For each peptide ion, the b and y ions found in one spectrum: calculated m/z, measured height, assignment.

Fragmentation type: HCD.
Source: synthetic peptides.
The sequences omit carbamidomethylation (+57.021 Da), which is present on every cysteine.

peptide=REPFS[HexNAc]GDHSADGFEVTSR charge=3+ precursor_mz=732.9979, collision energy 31
(175.119 9) <y1>, (262.151 5) <y2>
(286.151 10) <b2>, (462.267 32) <y4>
(530.272 16) <b4>, (565.249 8) <b8(2+)>
(591.310 18) <y5>, (603.281 18) <y11(2+)>
(608.765 8) <b9(2+)>, (689.305 5) <y13(2+)>
(738.378 9) <y6>, (795.400 100) <y7>
(910.427 50) <y8>, (981.464 65) <y9>
(992.432 16) <b7>, (1068.496 69) <y10>
(1205.555 21) <y11>

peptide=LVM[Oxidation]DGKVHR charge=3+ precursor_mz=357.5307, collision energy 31
(156.593 3) <y2(2+)>, (175.119 79) <y1>
(206.127 4) <y3(2+)>, (213.160 15) <b2>
(270.174 6) <y4(2+)>, (298.685 50) <y5(2+)>
(312.178 58) <y2>, (356.198 27) <y6(2+)>
(360.195 2) <b3>, (411.246 83) <y3>
(429.716 100) <y7(2+)>, (479.250 59) <y8(2+)>
(539.341 12) <y4>, (596.363 52) <y5>
(711.390 64) <y6>, (858.425 7) <y7>

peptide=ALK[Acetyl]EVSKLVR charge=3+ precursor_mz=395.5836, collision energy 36
(175.119 58) <y1>, (185.128 8) <b2>
(258.187 2) <y4(2+)>, (274.187 27) <y2>
(301.703 8) <y5(2+)>, (351.237 6) <y6(2+)>
(355.234 8) <b3>, (387.271 53) <y3>
(415.758 4) <y7(2+)>, (484.277 2) <b4>
(500.811 32) <y8(2+)>, (515.366 29) <y4>
(602.398 100) <y5>, (701.467 97) <y6>
(830.509 81) <y7>, (1000.615 8) <y8>

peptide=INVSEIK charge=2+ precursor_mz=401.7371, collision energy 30
(147.113 20) <y1>, (228.134 43) <b2>
(260.197 46) <y2>, (327.203 3) <b3>
(389.239 8) <y3>, (476.271 54) <y4>
(543.277 3) <b5>, (575.340 63) <y5>
(689.383 100) <y6>